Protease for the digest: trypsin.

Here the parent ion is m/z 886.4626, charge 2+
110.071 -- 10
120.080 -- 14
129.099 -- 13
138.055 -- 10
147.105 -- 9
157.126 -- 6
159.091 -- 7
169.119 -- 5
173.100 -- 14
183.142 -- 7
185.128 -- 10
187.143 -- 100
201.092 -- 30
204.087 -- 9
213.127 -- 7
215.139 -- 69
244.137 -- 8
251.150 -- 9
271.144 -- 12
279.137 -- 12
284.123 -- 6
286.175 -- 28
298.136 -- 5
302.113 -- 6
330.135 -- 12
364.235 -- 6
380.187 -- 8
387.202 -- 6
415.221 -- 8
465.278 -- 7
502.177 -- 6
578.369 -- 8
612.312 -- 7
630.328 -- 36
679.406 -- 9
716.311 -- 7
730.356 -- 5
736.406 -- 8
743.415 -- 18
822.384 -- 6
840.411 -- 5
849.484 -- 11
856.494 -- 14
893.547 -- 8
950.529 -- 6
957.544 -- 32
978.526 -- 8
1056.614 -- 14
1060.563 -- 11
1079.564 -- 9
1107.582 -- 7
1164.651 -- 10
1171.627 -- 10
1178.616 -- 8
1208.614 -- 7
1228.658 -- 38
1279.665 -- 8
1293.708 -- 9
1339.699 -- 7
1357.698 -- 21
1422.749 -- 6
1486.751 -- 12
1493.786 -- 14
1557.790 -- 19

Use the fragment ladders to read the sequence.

The precursor, m/z 886.4626 with charge state 2+, has neutral mass 1770.911 Da.

y-ion series, C-terminus onward, starting at 19.018 (water plus a proton):
y2 279.137: +260.119 = a gap consistent with L/I + M(+15.99), or P + Y
y3 380.187: +101.050 = T
y5 630.328: +250.141 = a gap consistent with H + L/I
y6 743.415: +113.087 = L/I
y7 856.494: +113.079 = L/I
y8 957.544: +101.050 = T
y9 1056.614: +99.070 = V
y10 1171.627: +115.013 = D
y11 1228.658: +57.031 = G
y12 1357.698: +129.040 = E
y13 1486.751: +129.053 = E
y14 1557.790: +71.039 = A
From the last y ion to the whole peptide (MH+): 214.13 = a gap consistent with L/I + T

b-ion series, N-terminus onward, starting at 1.007 (a proton):
b2 215.139: +214.132 = a gap consistent with L/I + T
b3 286.175: +71.036 = A
b4 415.221: +129.046 = E
b 716.311: +301.090 = a gap consistent with D + W
b 1279.665: +563.354 = a gap, left open
b 1493.786: +214.121 = a gap consistent with L/I + T
Last b -> MH+ - H2O (whole peptide): 260.12 = a gap consistent with L/I + M(+15.99), or P + Y

From b 1279.665, y 630.328 and the neutral mass: 137.07 = H
From b 1279.665, y 380.187 and the neutral mass: 113.07 = L/I

Combined: [214.132 Da]AEEGDVTLLHLT[260.119 Da]. These steps give only the mass of each gap. Leu and Ile weigh the same, so both are written L.

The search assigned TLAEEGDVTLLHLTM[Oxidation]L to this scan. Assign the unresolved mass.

- TL: calculated 214.132, observed 214.132
- M[Oxidation]L: calculated 260.119, observed 260.119
The whole peptide comes to 1770.907 Da, against 1770.911 measured.

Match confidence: 0.99
Explained peaks: {"279.137": "y_2", "380.187": "y_3", "630.328": "y_5", "743.415": "y_6", "856.494": "y_7", "957.544": "y_8", "1056.614": "y_9", "1171.627": "y_10", "1228.658": "y_11", "1357.698": "y_12", "1486.751": "y_13", "1557.790": "y_14", "215.139": "b_2", "286.175": "b_3", "415.221": "b_4", "716.311": "b_7", "1279.665": "b_12", "1493.786": "b_14", "612.312": "y_5-H2O", "893.547": "y_8-CH4SO", "1293.708": "y_12-CH4SO", "1339.699": "y_12-H2O", "1422.749": "y_13-CH4SO", "187.143": "a_2", "185.128": "int. LA", "251.150": "int. LH", "364.235": "int. LLH", "110.071": "Imm-H"}